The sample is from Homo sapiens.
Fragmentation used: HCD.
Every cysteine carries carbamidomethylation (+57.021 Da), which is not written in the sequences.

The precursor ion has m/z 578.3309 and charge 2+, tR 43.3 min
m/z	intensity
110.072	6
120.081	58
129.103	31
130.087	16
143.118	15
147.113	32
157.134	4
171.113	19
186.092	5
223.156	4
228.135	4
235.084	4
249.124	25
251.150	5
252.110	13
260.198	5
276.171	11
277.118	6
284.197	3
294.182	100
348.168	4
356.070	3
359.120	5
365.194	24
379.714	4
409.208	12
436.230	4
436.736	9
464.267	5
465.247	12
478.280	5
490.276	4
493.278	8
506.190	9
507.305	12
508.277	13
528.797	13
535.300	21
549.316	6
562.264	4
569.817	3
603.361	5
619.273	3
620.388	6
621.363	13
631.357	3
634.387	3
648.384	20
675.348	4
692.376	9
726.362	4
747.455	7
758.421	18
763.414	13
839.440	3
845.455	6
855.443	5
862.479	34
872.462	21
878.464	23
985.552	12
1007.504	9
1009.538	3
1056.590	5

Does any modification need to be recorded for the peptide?
No reportable modification.

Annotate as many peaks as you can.
m/z 147.113: y1
m/z 294.182: y2
m/z 409.208: y3
m/z 508.277: y4
m/z 621.363: y5
m/z 758.421: y6
m/z 379.714: y6(2+)
m/z 872.462: y7
m/z 436.736: y7(2+)
m/z 985.552: y8
m/z 493.278: y8(2+)
m/z 1056.590: y9
m/z 528.797: y9(2+)
m/z 171.113: b2
m/z 284.197: b3
m/z 535.300: b5
m/z 648.384: b6
m/z 747.455: b7
m/z 862.479: b8
m/z 129.103: y1-18
m/z 130.087: y1-17
m/z 276.171: y2-18
m/z 855.443: y7-17
m/z 631.357: b6-17
m/z 845.455: b8-17
m/z 143.118: a2
m/z 507.305: a5
m/z 620.388: a6
m/z 569.817: p-17(2+)
m/z 223.156: int(HI-28)
m/z 228.135: int(IN)
m/z 251.150: int(HI)
m/z 252.110: int(NH)
m/z 365.194: int(INH)
m/z 436.230: int(AINH)
m/z 465.247: int(HIVD)
m/z 478.280: int(INHI)
m/z 110.072: H immonium
m/z 120.081: F immonium

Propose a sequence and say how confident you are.
VAINHIVDFK, probability 99%

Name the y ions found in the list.
y1, y2, y3, y4, y5, y6, y7, y8 and y9.